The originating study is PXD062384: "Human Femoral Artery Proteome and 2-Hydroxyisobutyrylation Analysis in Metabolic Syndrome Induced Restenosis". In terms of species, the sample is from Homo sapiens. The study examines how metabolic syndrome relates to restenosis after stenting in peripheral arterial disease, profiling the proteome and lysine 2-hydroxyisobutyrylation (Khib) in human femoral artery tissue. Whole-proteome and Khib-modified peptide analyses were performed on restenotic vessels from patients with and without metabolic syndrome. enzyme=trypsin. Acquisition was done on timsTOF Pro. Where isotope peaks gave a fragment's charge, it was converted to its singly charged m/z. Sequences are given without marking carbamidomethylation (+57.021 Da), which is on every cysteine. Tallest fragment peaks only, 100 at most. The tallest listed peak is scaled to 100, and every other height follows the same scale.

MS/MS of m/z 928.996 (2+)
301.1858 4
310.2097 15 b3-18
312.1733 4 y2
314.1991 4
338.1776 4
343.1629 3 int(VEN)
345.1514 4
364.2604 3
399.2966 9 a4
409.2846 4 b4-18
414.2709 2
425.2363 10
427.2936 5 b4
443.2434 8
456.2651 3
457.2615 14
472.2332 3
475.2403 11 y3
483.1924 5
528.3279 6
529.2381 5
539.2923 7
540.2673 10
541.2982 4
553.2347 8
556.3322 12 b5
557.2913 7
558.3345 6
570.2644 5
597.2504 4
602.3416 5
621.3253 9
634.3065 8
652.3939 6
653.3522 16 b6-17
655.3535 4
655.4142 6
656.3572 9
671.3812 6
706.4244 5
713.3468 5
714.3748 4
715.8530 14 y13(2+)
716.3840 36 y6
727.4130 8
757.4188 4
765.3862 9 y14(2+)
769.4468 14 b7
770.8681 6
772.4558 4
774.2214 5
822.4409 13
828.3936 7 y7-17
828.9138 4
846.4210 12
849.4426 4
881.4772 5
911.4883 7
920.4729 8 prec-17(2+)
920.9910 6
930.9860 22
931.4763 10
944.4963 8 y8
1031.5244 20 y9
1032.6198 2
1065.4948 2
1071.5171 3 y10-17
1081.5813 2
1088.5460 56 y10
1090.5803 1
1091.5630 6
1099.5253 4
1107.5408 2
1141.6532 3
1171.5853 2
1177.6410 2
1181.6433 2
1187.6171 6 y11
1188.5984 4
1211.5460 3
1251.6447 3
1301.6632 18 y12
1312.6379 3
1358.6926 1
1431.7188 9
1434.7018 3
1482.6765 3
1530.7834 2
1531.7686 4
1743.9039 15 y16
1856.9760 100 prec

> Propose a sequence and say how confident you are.
ITIVENVGSVEGLAYHR
Conf.: almost certain
Also possible: n/a

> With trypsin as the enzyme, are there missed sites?
None present.

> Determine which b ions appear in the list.
b4, b5 and b7.